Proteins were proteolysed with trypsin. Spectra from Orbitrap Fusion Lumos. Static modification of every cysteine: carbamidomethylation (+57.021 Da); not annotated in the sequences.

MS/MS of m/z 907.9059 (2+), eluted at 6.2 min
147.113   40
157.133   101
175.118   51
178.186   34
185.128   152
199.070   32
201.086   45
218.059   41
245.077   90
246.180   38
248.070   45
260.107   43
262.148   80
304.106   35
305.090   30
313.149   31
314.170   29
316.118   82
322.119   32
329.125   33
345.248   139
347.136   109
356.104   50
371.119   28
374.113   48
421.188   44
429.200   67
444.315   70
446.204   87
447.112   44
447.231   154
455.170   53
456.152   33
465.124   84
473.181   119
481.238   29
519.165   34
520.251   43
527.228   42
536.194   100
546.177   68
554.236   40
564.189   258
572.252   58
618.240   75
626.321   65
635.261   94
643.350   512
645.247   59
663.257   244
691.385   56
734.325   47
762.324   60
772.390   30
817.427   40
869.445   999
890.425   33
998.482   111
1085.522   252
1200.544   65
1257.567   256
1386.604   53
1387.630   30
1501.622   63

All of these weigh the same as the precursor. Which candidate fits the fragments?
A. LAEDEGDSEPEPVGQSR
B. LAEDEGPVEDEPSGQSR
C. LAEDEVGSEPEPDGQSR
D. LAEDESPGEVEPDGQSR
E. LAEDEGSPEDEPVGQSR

A fits best. Per candidate, the matched b and y ions number 15 for A, 10 for B, 9 for C, 9 for D and 12 for E.

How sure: high
Assignments: 157.133 a2, 175.118 y1, 185.128 b2, 201.086 internal-AE, 245.077 internal-ED, 262.148 y2, 314.170 b3, 429.200 b4, 447.231 y4, 626.321 y6-NH3, 643.350 y6, 772.390 y7, 869.445 y8, 998.482 y9, 1085.522 y10, 1200.544 y11, 1257.567 y12, 1386.604 y13, 1501.622 y14